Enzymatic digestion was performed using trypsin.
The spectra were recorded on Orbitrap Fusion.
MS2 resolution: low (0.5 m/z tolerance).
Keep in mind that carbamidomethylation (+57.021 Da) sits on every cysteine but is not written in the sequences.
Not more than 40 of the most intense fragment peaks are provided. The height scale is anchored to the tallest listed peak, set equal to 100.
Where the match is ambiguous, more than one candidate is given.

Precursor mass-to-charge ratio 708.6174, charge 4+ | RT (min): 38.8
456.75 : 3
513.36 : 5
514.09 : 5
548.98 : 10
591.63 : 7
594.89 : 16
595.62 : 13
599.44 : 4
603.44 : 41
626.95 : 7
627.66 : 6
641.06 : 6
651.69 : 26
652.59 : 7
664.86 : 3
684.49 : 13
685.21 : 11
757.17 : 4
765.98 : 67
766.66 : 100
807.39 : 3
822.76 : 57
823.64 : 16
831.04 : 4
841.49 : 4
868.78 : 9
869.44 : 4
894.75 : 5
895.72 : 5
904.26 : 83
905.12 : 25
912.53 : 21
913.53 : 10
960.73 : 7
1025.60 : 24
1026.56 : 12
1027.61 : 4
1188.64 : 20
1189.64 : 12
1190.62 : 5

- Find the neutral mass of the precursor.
  In daltons, 2830.440, from (m/z − 1.00728) × 4.

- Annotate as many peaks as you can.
  y15(3+) (548.98) | y11(2+) (591.63) | b11(2+) (594.89) | b6 (599.44) | y16(3+) (603.44) | y12(2+) (626.95) | b12(2+) (651.69) | y13(2+) (684.49) | y14(2+) (765.98) | y22(3+) (807.39) | y15(2+) (822.76) | y23(3+) (831.04) | b8 (841.49) | y24(3+) (868.78) | y16(2+) (904.26) | b9 (912.53) | b9 M+1 (913.53) | y17(2+) (960.73) | b10 (1025.60) | b10 M+1 (1026.56) | b11 (1188.64) | b11 M+1 (1189.64)

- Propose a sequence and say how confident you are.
  LDLAGELEAIYLYDAHVQATDNVVAK
Confidence: 99%